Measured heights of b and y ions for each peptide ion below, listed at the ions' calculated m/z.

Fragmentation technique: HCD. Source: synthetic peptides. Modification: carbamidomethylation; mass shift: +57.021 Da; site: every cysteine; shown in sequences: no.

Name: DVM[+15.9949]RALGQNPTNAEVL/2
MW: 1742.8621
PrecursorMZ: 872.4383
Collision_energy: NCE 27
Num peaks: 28
132.10 6 y1+
215.10 1 b2+
231.17 19 y2+
360.21 3 y3+
362.14 1 b3+
431.25 1 y4+
501.25 7 b9++
518.24 4 b4+
545.29 1 y5+
549.77 3 b10++
589.28 12 b5+
600.30 7 b11++
657.32 10 b12++
692.84 100 b13++
702.36 52 b6+
743.39 21 y7+
757.36 26 b14++
759.38 10 b7+
806.89 10 b15++
857.44 5 y8+
887.44 42 b8+
1001.48 82 b9+
1042.52 3 y10+
1155.60 2 y11+
1199.58 15 b11+
1313.63 11 b12+
1384.66 9 b13+
1513.71 12 b14+

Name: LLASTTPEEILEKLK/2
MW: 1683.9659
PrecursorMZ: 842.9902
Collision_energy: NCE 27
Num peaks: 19
227.18 30 b2+
260.20 5 y2+
298.21 14 b3+
385.24 5 b4+
388.29 7 y3+
517.33 5 y4+
549.82 7 y9++
587.34 9 b6+
630.42 5 y5+
650.87 5 y11++
694.39 28 y12++
729.91 56 y13++
786.45 16 y14++
872.55 5 y7+
1098.64 100 y9+
1199.69 30 y10+
1300.74 19 y11+
1387.77 19 y12+
1458.81 21 y13+

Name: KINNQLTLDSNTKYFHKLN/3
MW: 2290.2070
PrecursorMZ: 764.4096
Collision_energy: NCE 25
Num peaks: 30
133.06 13 y1+
242.19 22 b2+
246.14 17 y2+
374.24 52 y3+
406.73 9 b7++
511.30 22 y4+
525.79 13 y8++
598.33 9 b5+
626.33 91 y10++
658.37 13 y5+
671.85 22 b12++
683.84 22 y11++
711.41 52 b6+
740.38 13 y12++
790.91 26 y13++
812.46 13 b7+
817.43 22 b14++
821.43 43 y6+
847.45 30 y14++
890.97 9 b15++
925.55 13 b8+
949.53 22 y7+
959.49 100 b16++
968.50 22 y16++
1023.54 39 b17++
1025.52 78 y17++
1040.57 48 b9+
1082.06 70 y18++
1342.70 13 b12+
1366.68 13 y11+

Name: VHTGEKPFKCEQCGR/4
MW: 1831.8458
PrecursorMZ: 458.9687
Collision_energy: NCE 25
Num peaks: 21
232.14 6 y2+
237.13 33 b2+
338.18 4 b3+
392.17 13 y3+
394.51 37 y9+++
437.21 3 y10+++
469.20 6 y7++
499.23 7 y12+++
520.23 7 y4+
524.25 12 b5+
532.91 100 y13+++
542.74 9 y8++
578.60 27 y14+++
591.26 69 y9++
649.27 3 y5+
652.34 4 b6+
655.31 3 y10++
748.34 3 y12++
798.87 1 y13++
809.30 6 y6+
937.40 3 y7+

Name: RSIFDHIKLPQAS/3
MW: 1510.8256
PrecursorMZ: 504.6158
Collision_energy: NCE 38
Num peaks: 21
106.05 29 y1+
177.09 16 y2+
244.14 1 b2+
305.15 1 y3+
357.22 12 b3+
378.69 76 b6++
402.20 12 y4+
435.24 23 b7++
499.28 24 b8++
504.29 21 b4+
504.78 2 y9++
515.28 2 y5+
555.82 44 b9++
604.35 4 b10++
619.32 100 b5+
643.38 2 y6+
668.38 2 b11++
756.38 40 b6+
869.46 21 b7+
997.56 4 b8+
1110.64 2 b9+

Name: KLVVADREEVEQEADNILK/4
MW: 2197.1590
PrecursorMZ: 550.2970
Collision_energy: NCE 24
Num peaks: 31
147.11 14 y1+
242.19 3 b2+
244.17 1 y4++
260.20 10 y2+
337.20 7 y6++
341.25 3 b3+
373.28 3 y3+
401.72 1 y7++
423.57 3 b11+++
440.32 4 b4+
456.27 2 b8++
465.75 4 y8++
466.25 4 b12+++
487.32 8 y4+
509.27 4 b13+++
520.79 38 b9++
570.32 89 b10++
602.35 40 y5+
634.85 100 b11++
647.00 2 b17+++
673.39 59 y6+
698.88 46 b12++
763.40 27 b13++
802.43 31 y7+
856.43 3 b15++
913.45 11 b16++
929.46 1 y16++
930.49 7 y8+
969.99 4 b17++
1040.57 1 b9+
1268.68 1 b11+

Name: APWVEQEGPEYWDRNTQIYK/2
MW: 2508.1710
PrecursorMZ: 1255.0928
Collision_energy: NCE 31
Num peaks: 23
169.10 20 b2+
310.18 60 y2+
355.18 100 b3+
423.26 40 y3+
454.24 60 b4+
583.29 50 b5+
711.35 40 b6+
835.40 20 y13++
840.39 80 b7+
897.41 20 b8+
922.51 80 y7+
963.95 30 y15++
1028.47 20 y16++
1037.54 10 y8+
1043.97 30 b17++
1078.01 40 y17++
1100.51 50 b18++
1171.05 40 y18++
1219.57 30 y19++
1223.62 30 y9+
1386.68 20 y10+
1612.78 20 y12+
1669.80 40 y13+

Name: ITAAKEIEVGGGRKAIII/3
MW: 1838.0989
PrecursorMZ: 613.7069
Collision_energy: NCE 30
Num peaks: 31
132.10 24 y1+
215.14 46 b2+
245.19 32 y2+
286.18 9 b3+
357.21 11 b4+
414.28 2 y8++
428.74 9 b8++
442.79 8 y9++
478.28 5 b9++
485.31 7 b5+
492.32 25 y10++
506.79 3 b10++
556.84 5 y11++
613.39 20 y12++
677.91 30 y13++
705.91 4 b14++
727.43 16 b7+
741.43 41 b15++
741.95 56 y14++
777.47 30 y15++
797.97 100 b16++
812.99 83 y16++
827.55 8 y8+
854.51 28 b17++
856.48 34 b8+
863.51 49 y17++
884.57 29 y9+
955.55 6 b9+
983.64 11 y10+
1112.68 6 y11+
1354.81 4 y13+

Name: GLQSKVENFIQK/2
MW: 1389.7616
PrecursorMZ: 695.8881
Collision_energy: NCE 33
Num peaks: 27
147.11 56 y1+
171.11 51 b2+
275.17 78 y2+
299.17 52 b3+
386.20 26 b4+
388.26 34 y3+
428.73 5 b8++
502.26 8 b9++
503.29 10 y8++
514.30 12 b5+
535.32 23 y4+
546.81 12 y9++
558.81 2 b10++
610.84 22 y10++
613.37 40 b6+
649.37 32 y5+
667.38 7 y11++
742.41 20 b7+
778.41 60 y6+
856.45 47 b8+
877.48 100 y7+
1003.52 51 b9+
1005.57 45 y8+
1092.60 89 y9+
1116.60 24 b10+
1220.66 14 y10+
1244.66 7 b11+